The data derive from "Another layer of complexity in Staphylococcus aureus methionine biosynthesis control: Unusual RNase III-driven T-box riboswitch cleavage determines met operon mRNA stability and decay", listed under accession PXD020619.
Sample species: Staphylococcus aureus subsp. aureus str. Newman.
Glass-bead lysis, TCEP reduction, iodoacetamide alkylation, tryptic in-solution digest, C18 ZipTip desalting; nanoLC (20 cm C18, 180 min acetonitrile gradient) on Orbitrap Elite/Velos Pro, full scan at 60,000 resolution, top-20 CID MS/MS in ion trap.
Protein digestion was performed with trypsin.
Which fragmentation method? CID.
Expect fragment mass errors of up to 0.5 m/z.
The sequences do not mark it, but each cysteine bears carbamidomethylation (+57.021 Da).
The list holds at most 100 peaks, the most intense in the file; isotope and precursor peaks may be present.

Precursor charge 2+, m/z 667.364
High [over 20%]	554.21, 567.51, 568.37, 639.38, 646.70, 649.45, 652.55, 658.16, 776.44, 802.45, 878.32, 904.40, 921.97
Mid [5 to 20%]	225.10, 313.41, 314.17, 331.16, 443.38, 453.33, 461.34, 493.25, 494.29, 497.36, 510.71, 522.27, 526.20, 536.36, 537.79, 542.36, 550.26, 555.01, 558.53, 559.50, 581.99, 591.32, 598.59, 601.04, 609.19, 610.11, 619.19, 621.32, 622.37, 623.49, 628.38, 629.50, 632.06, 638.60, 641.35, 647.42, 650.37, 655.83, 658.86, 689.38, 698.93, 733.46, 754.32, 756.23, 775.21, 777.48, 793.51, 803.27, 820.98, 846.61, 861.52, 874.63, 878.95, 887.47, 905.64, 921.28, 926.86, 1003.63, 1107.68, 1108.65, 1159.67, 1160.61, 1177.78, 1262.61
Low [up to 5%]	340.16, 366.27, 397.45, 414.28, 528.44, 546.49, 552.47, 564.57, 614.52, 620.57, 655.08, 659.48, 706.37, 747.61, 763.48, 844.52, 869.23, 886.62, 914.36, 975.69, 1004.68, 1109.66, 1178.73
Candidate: AELVQSFVERR [0.99]
Modifications: none
Elemental formula: C58H96N18O18
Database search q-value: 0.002
From protein: Phosphate acetyltransferase (pta, P65862)
Protein positions: 79-89
Protein's organism: Staphylococcus aureus
Order not shown by the fragments: V4-Q5, F7-V8
Peak identities: 314.17 b_3; 331.16 y_2; 443.38 y_3-NH3; 542.36 y_4-NH3; 558.53 y_9-H2O++; 567.51 y_9++; 628.38 b_6; 632.06 y_10++; 658.16 prec-H2O++; 706.37 y_5; 793.51 y_6; 874.63 b_8; 1003.63 b_9; 1004.68 b_9 13C; 1159.67 b_10; 1160.61 b_10 13C; 1262.61 y_10